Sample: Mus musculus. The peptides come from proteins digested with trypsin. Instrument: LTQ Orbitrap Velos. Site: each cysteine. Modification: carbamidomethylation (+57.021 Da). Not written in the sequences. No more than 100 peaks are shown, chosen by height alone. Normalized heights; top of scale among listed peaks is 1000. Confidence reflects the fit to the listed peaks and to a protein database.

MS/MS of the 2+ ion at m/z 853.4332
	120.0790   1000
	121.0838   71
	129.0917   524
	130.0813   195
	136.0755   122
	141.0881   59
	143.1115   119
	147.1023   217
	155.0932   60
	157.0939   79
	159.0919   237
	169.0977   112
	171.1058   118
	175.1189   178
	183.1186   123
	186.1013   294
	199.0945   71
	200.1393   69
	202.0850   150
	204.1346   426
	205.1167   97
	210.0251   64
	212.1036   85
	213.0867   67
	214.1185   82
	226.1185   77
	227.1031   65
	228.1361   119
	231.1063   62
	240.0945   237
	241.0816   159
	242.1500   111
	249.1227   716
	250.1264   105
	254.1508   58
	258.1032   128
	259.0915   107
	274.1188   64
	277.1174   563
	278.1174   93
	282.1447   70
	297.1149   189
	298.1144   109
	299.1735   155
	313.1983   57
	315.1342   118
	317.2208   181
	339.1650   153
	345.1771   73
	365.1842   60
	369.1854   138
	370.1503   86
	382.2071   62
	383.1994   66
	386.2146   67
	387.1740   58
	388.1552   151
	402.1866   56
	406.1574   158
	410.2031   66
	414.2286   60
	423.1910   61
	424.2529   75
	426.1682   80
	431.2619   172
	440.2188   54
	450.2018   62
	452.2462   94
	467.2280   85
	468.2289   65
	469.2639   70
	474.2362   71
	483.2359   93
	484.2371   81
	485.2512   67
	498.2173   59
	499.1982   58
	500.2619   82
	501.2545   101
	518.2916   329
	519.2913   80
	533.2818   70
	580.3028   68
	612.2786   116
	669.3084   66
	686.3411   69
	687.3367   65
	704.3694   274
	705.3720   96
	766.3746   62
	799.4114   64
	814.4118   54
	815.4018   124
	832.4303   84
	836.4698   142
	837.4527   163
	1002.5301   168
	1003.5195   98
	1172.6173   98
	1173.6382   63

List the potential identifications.
FEEQGLGLQWSNIGK (99%)

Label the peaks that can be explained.
m/z 120.08: imm(F)
m/z 121.08: imm(F) M+1
m/z 159.09: imm(W)
m/z 204.13: y2
m/z 249.12: a2
m/z 250.13: a2 M+1
m/z 277.12: b2
m/z 317.22: y3
m/z 388.16: b3-18
m/z 406.16: b3
m/z 414.23: y4-17
m/z 431.26: y4
m/z 485.25: internal GLQW
m/z 518.29: y5
m/z 519.29: y5 M+1
m/z 704.37: y6
m/z 705.37: y6 M+1
m/z 814.41: y7-18
m/z 815.40: y7-17
m/z 832.43: y7
m/z 1002.53: y9
m/z 1172.62: y11

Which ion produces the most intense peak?
m/z 120.0790 represents imm(F), namely the immonium ion of phenylalanine.